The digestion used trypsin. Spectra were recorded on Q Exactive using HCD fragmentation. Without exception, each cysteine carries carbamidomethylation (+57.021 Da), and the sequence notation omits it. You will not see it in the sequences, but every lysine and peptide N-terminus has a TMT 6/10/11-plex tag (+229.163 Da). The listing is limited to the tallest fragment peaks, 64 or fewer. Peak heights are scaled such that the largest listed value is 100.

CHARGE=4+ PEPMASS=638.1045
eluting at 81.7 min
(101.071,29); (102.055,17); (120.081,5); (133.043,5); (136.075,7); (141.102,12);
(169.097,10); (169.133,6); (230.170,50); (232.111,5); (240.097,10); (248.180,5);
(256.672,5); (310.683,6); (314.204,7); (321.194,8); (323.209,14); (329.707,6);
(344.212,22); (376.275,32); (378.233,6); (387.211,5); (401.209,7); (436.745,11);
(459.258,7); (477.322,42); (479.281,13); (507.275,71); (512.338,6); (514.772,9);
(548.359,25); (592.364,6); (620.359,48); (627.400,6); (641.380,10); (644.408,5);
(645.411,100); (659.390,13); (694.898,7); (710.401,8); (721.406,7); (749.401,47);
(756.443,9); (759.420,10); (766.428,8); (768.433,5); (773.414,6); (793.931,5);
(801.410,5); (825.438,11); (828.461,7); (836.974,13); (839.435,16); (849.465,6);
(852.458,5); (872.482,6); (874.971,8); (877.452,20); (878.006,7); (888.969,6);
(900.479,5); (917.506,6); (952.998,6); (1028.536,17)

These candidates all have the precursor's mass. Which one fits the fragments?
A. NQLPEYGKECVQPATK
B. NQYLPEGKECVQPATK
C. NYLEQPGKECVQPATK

Option: C; peptide: NYLEQPGKECVQPATK.

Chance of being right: 99%
Labelled peaks: 101.07 imm. Q | 102.06 imm. E | 133.04 imm. C(cam) | 136.08 imm. Y | 141.10 internal-PA-CO | 169.10 internal-PA | 230.17 tag ion | 314.20 y4-H2O++ | 323.21 y4++ | 344.21 b1 | 376.28 y1 | 378.23 y5-H2O++ | 477.32 y2 | 479.28 a2 | 507.28 b2 | 512.34 internal-PGK | 548.36 y3 | 592.36 a3 | 620.36 b3 | 627.40 y4-H2O | 641.38 internal-PGKE | 645.41 y4 | 694.90 b8++ | 721.41 a4 | 749.40 b4 | 756.44 y5-NH3 | 759.42 b9++ | 801.41 internal-PGKEC | 828.46 y11-NH3++ | 836.97 y11++ | 839.44 b10++ | 849.47 a5 | 877.45 b5 | 888.97 b11++ | 900.48 internal-PGKECV | 953.00 b12++ | 1028.54 b14-NH3++